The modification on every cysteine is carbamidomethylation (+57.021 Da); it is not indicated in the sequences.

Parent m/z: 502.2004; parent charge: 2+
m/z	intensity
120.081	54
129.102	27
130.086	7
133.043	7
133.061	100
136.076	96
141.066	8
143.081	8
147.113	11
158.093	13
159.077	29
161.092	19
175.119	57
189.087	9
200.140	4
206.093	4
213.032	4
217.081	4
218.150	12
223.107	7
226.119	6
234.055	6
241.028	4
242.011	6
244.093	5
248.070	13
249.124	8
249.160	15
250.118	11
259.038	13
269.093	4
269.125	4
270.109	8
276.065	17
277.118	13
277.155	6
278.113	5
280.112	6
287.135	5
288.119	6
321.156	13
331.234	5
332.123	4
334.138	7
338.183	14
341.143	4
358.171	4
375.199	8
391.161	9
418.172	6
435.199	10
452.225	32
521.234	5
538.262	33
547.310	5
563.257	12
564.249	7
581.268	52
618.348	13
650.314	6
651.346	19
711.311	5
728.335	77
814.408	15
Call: DCFENYR
Reliability: 99%
Monoisotopic mass: 1002.3865 Da
Bond coverage: 5 of 6
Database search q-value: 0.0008
Protein match: Transcription elongation factor GreA (greA, Q73J81)
Observed mass: 1002.386 Da
Residues the ladder does not order: D1-C2
Assigned peaks:
- 120.081: F immonium
- 133.043: C(cam) immonium
- 136.076: Y immonium
- 158.093: y1-NH3
- 175.119: y1
- 244.093: int. EN
- 248.070: a2
- 249.124: int. FE-CO
- 250.118: int. NY-CO
- 276.065: b2
- 277.118: int. FE
- 278.113: int. NY
- 321.156: y2-NH3
- 338.183: y2
- 391.161: int. FEN
- 435.199: y3-NH3
- 452.225: y3
- 563.257: y4-H2O
- 581.268: y4
- 711.311: y5-NH3
- 728.335: y5

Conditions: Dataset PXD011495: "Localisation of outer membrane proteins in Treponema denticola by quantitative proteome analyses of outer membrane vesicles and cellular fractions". Organism(s): Treponema denticola ATCC 35405. Digested with trypsin. MS used: Q Exactive.